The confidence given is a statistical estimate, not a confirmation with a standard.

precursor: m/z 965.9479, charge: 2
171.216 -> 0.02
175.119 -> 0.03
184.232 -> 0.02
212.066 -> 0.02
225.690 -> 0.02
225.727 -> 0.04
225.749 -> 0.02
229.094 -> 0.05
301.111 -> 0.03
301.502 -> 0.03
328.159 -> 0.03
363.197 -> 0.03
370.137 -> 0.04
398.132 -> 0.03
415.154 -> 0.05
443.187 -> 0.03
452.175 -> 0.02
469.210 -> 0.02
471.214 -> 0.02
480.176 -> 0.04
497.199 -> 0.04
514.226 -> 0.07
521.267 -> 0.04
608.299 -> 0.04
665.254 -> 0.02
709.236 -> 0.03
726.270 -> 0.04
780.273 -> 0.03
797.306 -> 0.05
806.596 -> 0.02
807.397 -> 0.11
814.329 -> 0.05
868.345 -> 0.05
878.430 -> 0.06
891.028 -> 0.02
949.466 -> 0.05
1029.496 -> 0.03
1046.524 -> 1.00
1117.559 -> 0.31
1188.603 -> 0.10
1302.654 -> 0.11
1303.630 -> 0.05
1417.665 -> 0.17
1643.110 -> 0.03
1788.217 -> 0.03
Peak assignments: y1 (175.119), internal-NN (229.094), b3 (301.111), internal-NNV (328.159), y3 (363.197), b4-17 (398.132), b4 (415.154), internal-DNNV (443.187), b5-17 (497.199), b5 (514.226), y5 (521.267), y6 (608.299), b7-17 (726.270), b8-17 (797.306), y9 (807.397), b8 (814.329), b9-17 (868.345), y10 (878.430), y11 (949.466), y12-17 (1029.496), y12 (1046.524), y13 (1117.559), y14 (1188.603), y15 (1302.654), y16 (1417.665)
Assignment: ADNNVDNAAPAAGAASGTTSR
Confidence: almost certain
Lower-ranked matches: nothing close
Modified residues: none; Molecular formula: C75H123N27O33; Share of listed intensity explained: 82%; Bond coverage: 14 of 20; Source protein: Transcription termination factor Rho (rho, A0ABY6IBZ3); Position in protein: 12-32; Organism: Streptomyces peucetius; Observed mass: 1929.881 Da; Cleavage: one end was not made by the enzyme; Order not fixed by the main ion series: A1-N3, G13-A15, G17-T18, T19-S20

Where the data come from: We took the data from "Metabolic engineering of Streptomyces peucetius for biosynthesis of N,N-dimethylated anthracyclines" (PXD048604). The sample is from Streptomyces peucetius subsp. caesius. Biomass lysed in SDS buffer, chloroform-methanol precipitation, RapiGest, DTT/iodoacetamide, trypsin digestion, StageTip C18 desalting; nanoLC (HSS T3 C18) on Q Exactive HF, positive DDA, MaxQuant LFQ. enzyme=trypsin. Instrument: Q Exactive HF; fragmentation: HCD.